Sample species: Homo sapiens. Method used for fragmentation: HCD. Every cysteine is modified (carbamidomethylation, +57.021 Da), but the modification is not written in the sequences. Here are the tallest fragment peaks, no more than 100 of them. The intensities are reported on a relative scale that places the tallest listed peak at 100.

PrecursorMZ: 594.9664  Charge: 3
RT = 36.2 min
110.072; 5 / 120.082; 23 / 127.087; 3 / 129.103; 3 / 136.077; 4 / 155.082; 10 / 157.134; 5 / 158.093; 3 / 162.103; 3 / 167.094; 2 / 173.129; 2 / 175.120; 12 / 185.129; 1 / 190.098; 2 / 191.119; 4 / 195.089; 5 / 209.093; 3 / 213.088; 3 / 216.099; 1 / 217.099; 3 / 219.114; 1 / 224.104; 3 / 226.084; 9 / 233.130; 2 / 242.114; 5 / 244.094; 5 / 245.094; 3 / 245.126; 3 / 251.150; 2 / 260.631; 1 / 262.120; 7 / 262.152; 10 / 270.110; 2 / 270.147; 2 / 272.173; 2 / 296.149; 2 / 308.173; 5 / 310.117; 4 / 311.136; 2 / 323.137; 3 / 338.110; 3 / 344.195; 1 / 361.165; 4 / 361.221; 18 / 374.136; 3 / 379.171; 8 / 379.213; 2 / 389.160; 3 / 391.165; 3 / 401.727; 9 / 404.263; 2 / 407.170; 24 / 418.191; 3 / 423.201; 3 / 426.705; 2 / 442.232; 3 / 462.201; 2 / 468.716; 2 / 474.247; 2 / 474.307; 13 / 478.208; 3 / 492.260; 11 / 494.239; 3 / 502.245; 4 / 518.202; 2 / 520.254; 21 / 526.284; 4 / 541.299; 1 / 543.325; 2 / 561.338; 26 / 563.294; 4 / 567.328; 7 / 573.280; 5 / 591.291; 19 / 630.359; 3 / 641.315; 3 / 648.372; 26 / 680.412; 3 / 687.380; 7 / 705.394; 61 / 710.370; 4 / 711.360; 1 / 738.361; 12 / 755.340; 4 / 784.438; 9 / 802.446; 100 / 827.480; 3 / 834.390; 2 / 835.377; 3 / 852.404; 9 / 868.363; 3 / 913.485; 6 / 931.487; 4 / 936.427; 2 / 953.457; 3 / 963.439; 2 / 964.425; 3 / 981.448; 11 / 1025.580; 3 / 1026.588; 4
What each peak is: 175.120 is y1 | 262.152 is y2 | 361.221 is y3 | 474.307 is y4 | 561.338 is y5 | 648.372 is y6 | 705.394 is y7 | 802.446 is y8 | 401.727 is y8^2+ | 931.487 is y9 | 213.088 is b2 | 270.110 is b3 | 407.170 is b4 | 520.254 is b5 | 260.631 is b5^2+ | 591.291 is b6 | 296.149 is b6^2+ | 738.361 is b7 | 852.404 is b8 | 426.705 is b8^2+ | 981.448 is b9 | 158.093 is y1-17 | 245.126 is y2-17 | 344.195 is y3-17 | 543.325 is y5-18 | 630.359 is y6-18 | 687.380 is y7-18 | 784.438 is y8-18 | 913.485 is y9-18 | 389.160 is b4-18 | 502.245 is b5-18 | 573.280 is b6-18 | 834.390 is b8-18 | 835.377 is b8-17 | 418.191 is b8-17^2+ | 963.439 is b9-18 | 964.425 is b9-17 | 242.114 is a3 | 379.171 is a4 | 492.260 is a5 | 563.294 is a6 | 710.370 is a7 | 953.457 is a9 | 127.087 is int(PG-28) | 155.082 is int(PG) | 157.134 is int(IA-28) | 167.094 is int(GH-28) | 185.129 is int(IA) | 191.119 is int(AF-28) | 195.089 is int(GH) | 216.099 is int(NE-28) | 219.114 is int(AF) | 226.084 is int(NE-18) | 244.094 is int(NE) | 251.150 is int(HI) | 262.120 is int(FN) | 308.173 is int(GHI) | 310.117 is int(DGH) | 379.213 is int(GHIA) | 391.165 is int(FNE) | 423.201 is int(DGHI) | 442.232 is int(PGSSL) | 462.201 is int(AFNE) | 541.299 is int(PGSSLV) | 110.072 is H immonium | 120.082 is F immonium
Interpretation: PDGHIAFNEPGSSLVSR
Estimated confidence: very strong
PTMs: none | Precursor mass error: +4.3 ppm | Matched intensity: 85% | Bond coverage: 15 of 16 | Stretches of unproven order: P1-D2